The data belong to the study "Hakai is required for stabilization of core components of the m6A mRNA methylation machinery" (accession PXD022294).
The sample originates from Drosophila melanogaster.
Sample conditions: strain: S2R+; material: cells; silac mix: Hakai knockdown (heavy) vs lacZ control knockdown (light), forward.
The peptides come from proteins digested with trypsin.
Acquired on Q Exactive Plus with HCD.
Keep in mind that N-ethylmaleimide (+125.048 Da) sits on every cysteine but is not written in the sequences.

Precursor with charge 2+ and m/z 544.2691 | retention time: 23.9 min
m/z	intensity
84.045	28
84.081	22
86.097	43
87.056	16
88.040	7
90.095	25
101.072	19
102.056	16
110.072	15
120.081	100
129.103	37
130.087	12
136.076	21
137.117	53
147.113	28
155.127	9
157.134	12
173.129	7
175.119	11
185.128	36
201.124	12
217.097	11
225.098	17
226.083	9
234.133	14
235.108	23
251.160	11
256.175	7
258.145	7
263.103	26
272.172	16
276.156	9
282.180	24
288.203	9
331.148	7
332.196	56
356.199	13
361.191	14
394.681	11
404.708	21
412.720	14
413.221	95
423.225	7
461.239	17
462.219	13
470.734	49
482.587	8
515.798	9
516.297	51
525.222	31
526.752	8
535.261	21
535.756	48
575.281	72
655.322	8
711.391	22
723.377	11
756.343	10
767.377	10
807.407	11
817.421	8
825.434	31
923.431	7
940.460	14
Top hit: FDNK[Label:13C(6)15N(2)]NEFR[Label:13C(6)15N(4)] (very high)
PTMs: a heavy SILAC label on K4 and a heavy SILAC label on R8 | Chemical formula: C35[13C]12H68N8[15N]6O15 | Calculated monoisotopic mass: 1086.5213 Da | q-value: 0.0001 | Species: Drosophila melanogaster | Measured neutral mass: 1086.524 Da
Labelled peaks: imm(F) (120.08) | y6^2 (413.22) | y4 (575.28) | y2 (332.20) | y7^2 (470.73) | p-17^2 (535.76) | y1 (185.13) | y6 (825.43) | imm(E-18) (84.05) | b2 (263.10) | a2 (235.11) | y5 (711.39) | p-18^2 (535.26) | y6-17^2 (404.71) | y3 (461.24) | imm(N) (87.06) | imm(E) (102.06) | y7 (940.46) | y5^2 (356.20) | y7-17^2 (462.22) | NK[Label:13C(6)15N(2)] internal (251.16) | b6 (756.34) | y7-17 (923.43) | imm(D) (88.04)